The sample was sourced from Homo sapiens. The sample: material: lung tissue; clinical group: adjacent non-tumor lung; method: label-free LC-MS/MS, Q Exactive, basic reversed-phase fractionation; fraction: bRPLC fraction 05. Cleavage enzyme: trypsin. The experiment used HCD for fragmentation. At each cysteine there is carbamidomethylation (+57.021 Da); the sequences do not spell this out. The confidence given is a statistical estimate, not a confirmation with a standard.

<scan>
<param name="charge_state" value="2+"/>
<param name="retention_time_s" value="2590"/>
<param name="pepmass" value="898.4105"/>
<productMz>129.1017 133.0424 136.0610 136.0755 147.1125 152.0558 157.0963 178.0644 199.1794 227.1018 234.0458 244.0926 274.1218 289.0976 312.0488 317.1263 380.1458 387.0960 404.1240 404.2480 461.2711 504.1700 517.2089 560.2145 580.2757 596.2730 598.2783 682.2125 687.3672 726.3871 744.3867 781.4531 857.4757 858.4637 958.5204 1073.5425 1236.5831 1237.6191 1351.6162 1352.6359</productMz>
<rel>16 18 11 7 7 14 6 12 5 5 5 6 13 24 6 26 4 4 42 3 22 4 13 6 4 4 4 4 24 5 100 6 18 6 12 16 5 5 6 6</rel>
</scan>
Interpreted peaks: {"129.1017": "a1", "133.0424": "immonium C(cam)", "136.0755": "immonium Y", "147.1125": "y1", "157.0963": "b1", "227.1018": "internal PE", "244.0926": "internal QD", "289.0976": "internal CQ", "317.1263": "b2", "380.1458": "internal YDT", "404.1240": "internal CQD", "404.2480": "y4", "461.2711": "y5", "560.2145": "b4", "687.3672": "y7", "726.3871": "y8-H2O", "744.3867": "y8", "857.4757": "y9", "958.5204": "y10", "1073.5425": "y11", "1351.6162": "y13"}
Peptide call: (+43.01)-LCQDYDTIGPEGGSLK (prob. 99%)
Calculated monoisotopic mass: 1794.8094 Da; Share of listed intensity explained: 74%; Bonds covered: 12 of 15; Source protein: Ankyrin-1 (ANK1, P16157); Measured neutral mass: 1794.806 Da